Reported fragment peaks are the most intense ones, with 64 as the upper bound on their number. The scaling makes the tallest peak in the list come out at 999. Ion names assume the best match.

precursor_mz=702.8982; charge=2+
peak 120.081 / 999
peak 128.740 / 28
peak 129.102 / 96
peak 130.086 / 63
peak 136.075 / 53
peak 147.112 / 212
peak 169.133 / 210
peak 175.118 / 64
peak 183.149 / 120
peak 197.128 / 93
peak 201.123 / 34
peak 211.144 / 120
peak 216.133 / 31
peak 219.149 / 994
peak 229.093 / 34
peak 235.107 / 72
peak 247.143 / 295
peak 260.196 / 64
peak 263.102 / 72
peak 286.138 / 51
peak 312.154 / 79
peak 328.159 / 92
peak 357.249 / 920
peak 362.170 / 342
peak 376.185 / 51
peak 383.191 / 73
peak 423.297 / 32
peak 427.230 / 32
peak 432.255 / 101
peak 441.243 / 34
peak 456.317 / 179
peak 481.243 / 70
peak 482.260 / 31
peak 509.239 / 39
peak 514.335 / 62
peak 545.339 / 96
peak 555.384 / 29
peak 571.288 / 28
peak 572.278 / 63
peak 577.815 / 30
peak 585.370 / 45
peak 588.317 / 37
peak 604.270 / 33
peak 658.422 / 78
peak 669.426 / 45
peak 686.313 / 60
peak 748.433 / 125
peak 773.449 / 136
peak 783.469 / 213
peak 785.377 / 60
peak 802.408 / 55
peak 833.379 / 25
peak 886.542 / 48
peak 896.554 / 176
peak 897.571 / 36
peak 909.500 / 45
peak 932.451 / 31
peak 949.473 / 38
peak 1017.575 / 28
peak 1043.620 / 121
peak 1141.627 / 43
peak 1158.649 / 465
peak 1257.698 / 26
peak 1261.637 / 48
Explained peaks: 147.112 y1; 260.196 y2; 357.249 y3; 456.317 y4; 555.384 y5; 669.426 y6; 783.469 y7; 896.554 y8; 1043.620 y9; 1158.649 y10; 247.143 b2; 362.170 b3; 509.239 b4; 949.473 b8; 129.102 y1-H2O; 130.086 y1-NH3; 1141.627 y10-NH3; 833.379 b7-NH3; 932.451 b8-NH3; 219.149 a2; 481.243 a4; 169.133 VP-CO internal; 183.149 PI-CO internal; 197.128 VP internal; 211.144 PI internal; 229.093 NN internal; 235.107 DF-CO internal; 263.102 DF internal; 328.159 NNV internal; 376.185 DFL internal; 427.230 NNVV internal; 441.243 LNNV internal; 120.081 immonium F
Assignment: FVDFLNNVVPIK
Match probability: 99%
Chemical formula: C68H105N15O17
Calculated monoisotopic mass: 1403.7813 Da
Share of listed intensity explained: 79%
Bonds covered: 10 of 11
From protein: 60S ribosomal export protein NMD3 (Mp_7g19550, A0AAF6C1H1)
Taxon: Marchantia polymorpha
Neutral mass: 1403.782 Da
Residues whose order the peaks leave open: F1-V2

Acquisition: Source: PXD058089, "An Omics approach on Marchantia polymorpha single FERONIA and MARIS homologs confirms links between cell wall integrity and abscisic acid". The sample is from Marchantia polymorpha. Recorded for this sample: run type: fraction series; material: thallus with rhizoids; pooled conditions: Tak-1, Tak-2, Mpfer-1, Mpmri-1; extract: strong cation exchange fractionation; fraction: SCX fraction 8. The peptides result from digestion with trypsin. Mass spectrometer: Q Exactive Plus. Fragmentation method: HCD.